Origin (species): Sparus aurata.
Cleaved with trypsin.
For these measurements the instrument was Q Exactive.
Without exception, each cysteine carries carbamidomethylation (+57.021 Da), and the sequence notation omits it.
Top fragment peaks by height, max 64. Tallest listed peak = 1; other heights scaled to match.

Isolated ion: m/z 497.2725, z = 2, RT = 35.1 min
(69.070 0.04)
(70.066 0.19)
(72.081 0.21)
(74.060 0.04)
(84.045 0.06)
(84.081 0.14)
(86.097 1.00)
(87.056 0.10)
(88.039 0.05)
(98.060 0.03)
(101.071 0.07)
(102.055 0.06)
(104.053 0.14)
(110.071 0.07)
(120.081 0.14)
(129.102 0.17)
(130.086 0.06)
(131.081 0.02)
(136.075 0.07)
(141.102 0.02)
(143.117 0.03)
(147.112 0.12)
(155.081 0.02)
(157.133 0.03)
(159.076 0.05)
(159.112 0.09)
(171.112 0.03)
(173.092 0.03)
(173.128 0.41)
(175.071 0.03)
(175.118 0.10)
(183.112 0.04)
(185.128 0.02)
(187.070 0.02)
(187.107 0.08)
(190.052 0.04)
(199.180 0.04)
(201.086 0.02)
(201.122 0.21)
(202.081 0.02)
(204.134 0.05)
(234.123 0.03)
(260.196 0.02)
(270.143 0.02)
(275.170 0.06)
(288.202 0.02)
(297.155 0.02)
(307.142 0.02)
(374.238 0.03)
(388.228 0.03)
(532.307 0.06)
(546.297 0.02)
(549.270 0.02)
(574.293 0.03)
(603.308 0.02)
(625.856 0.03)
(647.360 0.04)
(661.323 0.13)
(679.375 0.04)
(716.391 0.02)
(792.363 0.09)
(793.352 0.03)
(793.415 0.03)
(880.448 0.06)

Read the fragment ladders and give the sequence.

The neutral mass of the precursor (m/z 497.2725, 2+) is 992.530 Da.

Here is the y series, read from the C-terminus and starting from water plus a proton (19.018):
y1 147.112: +128.094 = K
y2 204.134: +57.022 = G
y3 275.170: +71.036 = A
y4 374.238: +99.068 = V
y6 532.307: +158.069 = a gap that fits A + S, or G + T (order open)
y7 679.375: +147.068 = F
y8 793.415: +114.040 = N
y9 880.448: +87.033 = S
Interval from the last y ion to the full peptide (MH+): 113.09 = L/I

Sequence with mass gaps: LSNF<158.069>VAGK. Each L may be isoleucine.

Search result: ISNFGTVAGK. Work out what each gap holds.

158.069 Da is GT, whose residues add up to 158.069.
The peptide's calculated mass is 992.529 Da.

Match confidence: 99%
Fragment annotation: 147.112: y1+, 204.134: y2+, 275.170: y3+, 374.238: y4+, 532.307: y6+, 679.375: y7+, 793.415: y8+, 880.448: y9+, 201.122: b2+, 129.102: y1-H2O+, 130.086: y1-NH3+, 187.107: y2-NH3+, 183.112: b2-H2O+, 297.155: b3-H2O+, 173.128: a2+, 131.081: internal GT-CO, 143.117: internal VA-CO, 159.076: internal GT, 171.112: internal VA, 202.081: internal SN, 72.081: Imm-V, 74.060: Imm-T, 84.081: Imm-K-NH3, 86.097: Imm-L/I, 87.056: Imm-N, 120.081: Imm-F
Further peaks fit a co-eluting peptide: SLMSADNVR, charge 2, m/z 496.74; its peaks: 175.118: y1+, 388.228: y3+, 574.293: y5+, 661.323: y6+, 792.363: y7+